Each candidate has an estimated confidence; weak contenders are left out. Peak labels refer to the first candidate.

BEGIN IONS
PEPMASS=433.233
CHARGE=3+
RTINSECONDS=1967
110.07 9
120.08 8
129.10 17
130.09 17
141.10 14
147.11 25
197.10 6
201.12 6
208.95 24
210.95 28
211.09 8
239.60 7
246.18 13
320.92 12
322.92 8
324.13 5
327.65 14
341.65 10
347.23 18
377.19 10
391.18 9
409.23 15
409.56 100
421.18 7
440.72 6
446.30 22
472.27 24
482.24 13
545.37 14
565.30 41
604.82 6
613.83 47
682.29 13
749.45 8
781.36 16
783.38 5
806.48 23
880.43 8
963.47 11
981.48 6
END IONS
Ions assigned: y1 +K 147.11; y2 +V 246.18; y3 +T 347.23; y4 +V 446.30; y5 +V 545.37; y7 +GF 749.45; y8 +G 806.48; y9^2 +H 472.27; y11^2 +GQ[Deamidated] 565.30; y12^2 +P 613.83; y12^3 409.56; y1-H2O 129.10; y1-NH3 130.09; y12-H2O^2 604.82; a2 141.10; int(VT) 201.12; int(GQ[Deamidated]H) 324.13; int(PGQ[Deamidated]H) 421.18; immonium H 110.07; immonium F 120.08
Best hit: APGQ[Deamidated]HGGFVVTVK
Estimated confidence: 99%
Lower-ranked matches: none in contention
Residues the ladder does not order: G3-Q4, G7-F8

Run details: This one is from Homo sapiens. Cleaved with trypsin. Peptide fragmentation: HCD.